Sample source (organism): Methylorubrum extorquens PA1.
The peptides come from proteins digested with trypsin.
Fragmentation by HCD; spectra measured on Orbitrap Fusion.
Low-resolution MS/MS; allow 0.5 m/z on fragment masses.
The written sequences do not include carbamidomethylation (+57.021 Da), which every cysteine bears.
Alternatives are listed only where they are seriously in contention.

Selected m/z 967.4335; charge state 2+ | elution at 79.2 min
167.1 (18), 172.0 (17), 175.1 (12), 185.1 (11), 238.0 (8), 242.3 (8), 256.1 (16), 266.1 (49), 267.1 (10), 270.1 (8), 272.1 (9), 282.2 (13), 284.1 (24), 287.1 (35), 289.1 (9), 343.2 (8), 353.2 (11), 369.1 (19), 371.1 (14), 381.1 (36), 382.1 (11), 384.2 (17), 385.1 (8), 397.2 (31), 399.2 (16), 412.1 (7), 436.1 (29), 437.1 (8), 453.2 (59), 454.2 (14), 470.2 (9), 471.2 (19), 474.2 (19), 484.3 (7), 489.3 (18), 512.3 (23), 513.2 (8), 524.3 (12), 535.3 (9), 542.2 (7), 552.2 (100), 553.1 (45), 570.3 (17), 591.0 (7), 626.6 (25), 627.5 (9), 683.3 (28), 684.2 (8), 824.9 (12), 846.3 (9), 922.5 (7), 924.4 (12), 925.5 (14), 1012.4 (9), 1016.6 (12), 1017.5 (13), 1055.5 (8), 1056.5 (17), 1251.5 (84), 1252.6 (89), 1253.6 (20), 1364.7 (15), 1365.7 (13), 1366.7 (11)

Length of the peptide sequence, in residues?
Length: 16 residues.

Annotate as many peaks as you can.
b1 at 172.0, y1 at 175.1, b2-NH3 at 270.1, y2-NH3 at 272.1, b2 at 287.1, y2 at 289.1, y3-NH3 at 371.1, b3 at 384.2, b4-H2O at 453.2, b4 or y4-H2O at 471.2, y4 at 489.3, a5 at 542.2, b5-H2O at 552.2, b5-H2O 13C at 553.1, b5 at 570.3, y10++ at 626.6, b6 at 683.3, b6 13C at 684.2, y14++ at 824.9, y7 at 924.4, y8 at 1055.5, y10 at 1251.5, y11 at 1364.7, y11 13C at 1365.7

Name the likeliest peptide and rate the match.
{"[Carbamyl]-QDPSVIPVMCCDTVNR": "90%"}

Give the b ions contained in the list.
b1, b2, b3, b5 and b6.